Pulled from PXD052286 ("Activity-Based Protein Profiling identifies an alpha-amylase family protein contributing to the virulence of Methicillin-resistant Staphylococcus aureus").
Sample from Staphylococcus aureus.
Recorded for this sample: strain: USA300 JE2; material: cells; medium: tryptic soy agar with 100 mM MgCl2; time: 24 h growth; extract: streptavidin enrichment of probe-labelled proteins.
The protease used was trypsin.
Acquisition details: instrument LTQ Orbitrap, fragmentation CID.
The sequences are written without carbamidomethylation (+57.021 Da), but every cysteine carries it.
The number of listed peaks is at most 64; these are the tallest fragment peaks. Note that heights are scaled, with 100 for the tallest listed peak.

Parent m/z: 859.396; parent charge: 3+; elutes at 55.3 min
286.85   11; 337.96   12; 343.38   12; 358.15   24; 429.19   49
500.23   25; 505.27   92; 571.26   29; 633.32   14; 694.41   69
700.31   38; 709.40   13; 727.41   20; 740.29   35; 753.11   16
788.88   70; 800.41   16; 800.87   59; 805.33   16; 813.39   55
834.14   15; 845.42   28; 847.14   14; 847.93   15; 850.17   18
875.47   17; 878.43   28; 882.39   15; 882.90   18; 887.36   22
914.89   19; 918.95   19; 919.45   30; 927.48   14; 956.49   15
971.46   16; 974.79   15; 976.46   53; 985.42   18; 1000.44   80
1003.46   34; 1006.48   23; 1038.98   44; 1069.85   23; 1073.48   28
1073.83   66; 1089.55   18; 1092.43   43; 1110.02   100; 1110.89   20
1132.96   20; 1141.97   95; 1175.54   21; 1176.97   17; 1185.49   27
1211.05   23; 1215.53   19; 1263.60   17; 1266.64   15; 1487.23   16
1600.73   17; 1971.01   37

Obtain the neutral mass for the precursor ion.
2575.166 Da, i.e. (m/z − 1.00728) × 3.

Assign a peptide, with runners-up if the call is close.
{"YFDQDAFLSQSGQLYLEAAAMAH": 0.99}

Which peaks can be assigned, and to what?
[(358.15, "y3"), (429.19, "y4"), (500.23, "y5"), (571.26, "y6"), (700.31, "y7"), (740.29, "b6"), (788.88, "y15++"), (813.39, "y8"), (845.42, "y16++"), (887.36, "b7"), (918.95, "y17++"), (919.45, "y17++ iso1"), (976.46, "y9"), (1000.44, "b8"), (1003.46, "y19-NH3++"), (1089.55, "y10"), (1215.53, "b10"), (1600.73, "b14")]

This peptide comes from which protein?
Asparagine--tRNA ligase (asnS, P67571), residues 173 to 195.

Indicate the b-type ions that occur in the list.
b6, b7, b8, b10 and b14.

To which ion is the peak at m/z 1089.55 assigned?
Identity of m/z 1089.55: y10 - the last 10 residues (LYLEAAAMAH), charge 1+.